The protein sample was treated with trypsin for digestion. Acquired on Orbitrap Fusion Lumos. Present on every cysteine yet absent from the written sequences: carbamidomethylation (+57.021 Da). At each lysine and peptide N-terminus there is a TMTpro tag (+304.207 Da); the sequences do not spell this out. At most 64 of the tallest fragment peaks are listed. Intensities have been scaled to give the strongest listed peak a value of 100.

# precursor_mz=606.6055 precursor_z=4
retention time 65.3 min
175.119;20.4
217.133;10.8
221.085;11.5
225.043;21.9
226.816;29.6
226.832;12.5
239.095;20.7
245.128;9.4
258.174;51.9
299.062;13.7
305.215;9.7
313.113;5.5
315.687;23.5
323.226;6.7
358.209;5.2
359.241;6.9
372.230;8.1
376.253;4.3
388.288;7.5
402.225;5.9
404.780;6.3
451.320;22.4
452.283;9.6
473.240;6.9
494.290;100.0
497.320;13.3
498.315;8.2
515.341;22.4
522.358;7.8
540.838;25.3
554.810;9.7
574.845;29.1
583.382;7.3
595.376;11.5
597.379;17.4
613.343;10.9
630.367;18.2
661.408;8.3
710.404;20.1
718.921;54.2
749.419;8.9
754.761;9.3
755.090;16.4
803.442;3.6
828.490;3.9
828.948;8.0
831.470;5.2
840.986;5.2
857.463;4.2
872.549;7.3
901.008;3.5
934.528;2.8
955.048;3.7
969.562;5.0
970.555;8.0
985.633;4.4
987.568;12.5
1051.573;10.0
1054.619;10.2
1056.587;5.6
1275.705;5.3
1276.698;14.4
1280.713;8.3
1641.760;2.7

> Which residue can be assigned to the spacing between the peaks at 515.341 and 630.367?
With a residue mass of 115.027, asparagine (N) with deamidation matches the gap of 115.026.

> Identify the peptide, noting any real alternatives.
AKGQSLQDPFLN[Deamidated]ALRR (99%)

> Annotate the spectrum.
- 494.29: y8^2
- 718.92: b8^2
- 258.17: y4^2
- 540.84: b5^2
- 315.69: y5^2
- 515.34: y4
- 175.12: y1
- 710.40: b8-NH3^2
- 630.37: y5
- 597.38: b6^2
- 497.32: b4^2
- 987.57: y8
- 613.34: y5-NH3
- 217.13: int PF-CO
- 305.22: whole tag
- 245.13: int PF
- 661.41: b7^2
- 498.32: y4-NH3
- 372.23: y6^2
- 970.56: y8-NH3
- 473.24: int DPFL
- 404.78: b2^2
- 840.99: b10^2
- 358.21: int PFL
- 376.25: b1

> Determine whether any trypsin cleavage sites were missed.
2, on the C-terminal side of K2 and R15.

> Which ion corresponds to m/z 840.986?
The ion b10^2 accounts for m/z 840.986: the first 10 residues (AKGQSLQDPF), charge 2+.

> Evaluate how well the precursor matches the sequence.
The expected m/z is 606.6058, making the error -0.5 ppm.

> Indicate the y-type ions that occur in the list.
y1, y4, y5, y6 and y8.